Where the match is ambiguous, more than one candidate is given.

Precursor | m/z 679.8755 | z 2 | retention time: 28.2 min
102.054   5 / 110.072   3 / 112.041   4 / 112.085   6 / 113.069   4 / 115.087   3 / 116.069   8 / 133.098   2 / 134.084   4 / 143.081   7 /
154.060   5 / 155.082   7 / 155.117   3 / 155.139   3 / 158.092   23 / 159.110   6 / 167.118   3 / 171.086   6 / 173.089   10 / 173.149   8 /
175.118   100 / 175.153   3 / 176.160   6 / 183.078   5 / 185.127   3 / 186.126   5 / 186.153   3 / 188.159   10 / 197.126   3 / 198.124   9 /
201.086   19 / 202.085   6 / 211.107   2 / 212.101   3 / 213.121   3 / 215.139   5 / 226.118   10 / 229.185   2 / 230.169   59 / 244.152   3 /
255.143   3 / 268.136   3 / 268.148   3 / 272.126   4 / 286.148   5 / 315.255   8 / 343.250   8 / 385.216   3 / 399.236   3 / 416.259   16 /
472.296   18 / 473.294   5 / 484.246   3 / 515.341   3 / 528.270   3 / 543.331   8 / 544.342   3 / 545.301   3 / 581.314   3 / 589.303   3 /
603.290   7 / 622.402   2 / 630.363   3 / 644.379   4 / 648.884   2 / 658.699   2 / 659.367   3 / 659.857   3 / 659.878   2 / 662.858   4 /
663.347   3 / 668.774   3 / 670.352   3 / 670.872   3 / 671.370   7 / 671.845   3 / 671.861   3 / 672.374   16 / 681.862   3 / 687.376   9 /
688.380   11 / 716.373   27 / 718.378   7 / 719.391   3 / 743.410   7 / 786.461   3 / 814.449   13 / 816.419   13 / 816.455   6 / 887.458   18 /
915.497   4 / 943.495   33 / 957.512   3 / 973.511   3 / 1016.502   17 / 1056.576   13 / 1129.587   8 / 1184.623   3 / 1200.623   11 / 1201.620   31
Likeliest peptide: [TMT6plex]-LEAEAAELQR
Confidence in the match: 0.99
PTMs: a TMT 6/10/11-plex tag on the N-terminus
Error: -2.9 ppm
Bond coverage: 9 of 9
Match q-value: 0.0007
Source protein: ACB domain-containing protein (HaLaN_30400, A0A6A0AFE3)
Ions assigned: {"102.054": "imm E", "112.085": "imm R-17", "115.087": "AA-28 internal", "143.081": "AA internal", "158.092": "y1-17", "175.118": "y1", "201.086": "EA internal", "230.169": "whole tag", "286.148": "y2-17", "315.255": "a1", "343.250": "b1", "399.236": "y3-17", "416.259": "y3", "472.296": "b2", "515.341": "a3", "528.270": "y4-17", "543.331": "b3", "545.301": "y4", "644.379": "a4", "670.352": "y6-17", "670.872": "precursor-18(2+)", "671.370": "precursor-17(2+)", "672.374": "b4", "687.376": "y6", "743.410": "b5", "814.449": "b6", "816.419": "y7", "887.458": "y8", "915.497": "a7", "943.495": "b7", "1016.502": "y9", "1056.576": "b8", "1184.623": "b9"}

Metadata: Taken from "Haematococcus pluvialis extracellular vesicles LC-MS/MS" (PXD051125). Experimental condition: organism: Haematococcus pluvialis; material: extracellular vesicles from culture medium; treatment: high light (350 µmol/m2/s) and sodium acetate (45 mM) stress; extract: exosome protein extraction kit, tryptic peptides; method: TMT labelling, HPLC fractionation, LC-MS/MS. For digestion, trypsin was used.